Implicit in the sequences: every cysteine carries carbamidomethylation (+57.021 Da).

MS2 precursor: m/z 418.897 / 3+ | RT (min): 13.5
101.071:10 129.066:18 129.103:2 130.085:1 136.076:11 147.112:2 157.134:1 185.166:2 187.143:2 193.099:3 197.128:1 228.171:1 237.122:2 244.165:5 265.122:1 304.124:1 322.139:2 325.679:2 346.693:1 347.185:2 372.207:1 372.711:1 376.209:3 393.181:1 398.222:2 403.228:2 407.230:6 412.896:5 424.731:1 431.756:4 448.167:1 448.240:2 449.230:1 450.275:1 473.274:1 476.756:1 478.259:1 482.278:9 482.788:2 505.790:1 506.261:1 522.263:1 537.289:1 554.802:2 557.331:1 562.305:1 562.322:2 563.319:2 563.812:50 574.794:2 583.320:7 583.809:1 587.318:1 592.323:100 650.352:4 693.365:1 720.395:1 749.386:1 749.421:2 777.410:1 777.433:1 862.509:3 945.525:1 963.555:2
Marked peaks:
147.112	y1
244.165	y2
407.230	y3
522.263	y4
650.352	y5
325.679	y5++
749.421	y6
862.509	y7
431.756	y7++
963.555	y8
482.278	y8++
563.812	y9++
376.209	y9+++
592.323	y10++
129.066	b2
393.181	b4
506.261	b5
424.731	b8++
129.103	y1-H2O
130.085	y1-NH3
473.274	y8-H2O++
554.802	y9-H2O++
583.320	y10-H2O++
583.809	y10-NH3++
587.318	b6-H2O
101.071	a2
412.896	precursor-H2O+++
228.171	VK internal
237.122	YT-CO internal
265.122	YT internal
322.139	GYT internal
136.076	imm Y
First choice: AGYTLVKDYPK, firm, 99%
Molecular formula: C59H91N13O17
Matched intensity: 85%
Observed mass: 1253.669 Da

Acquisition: Protease: trypsin. Fragmentation = HCD.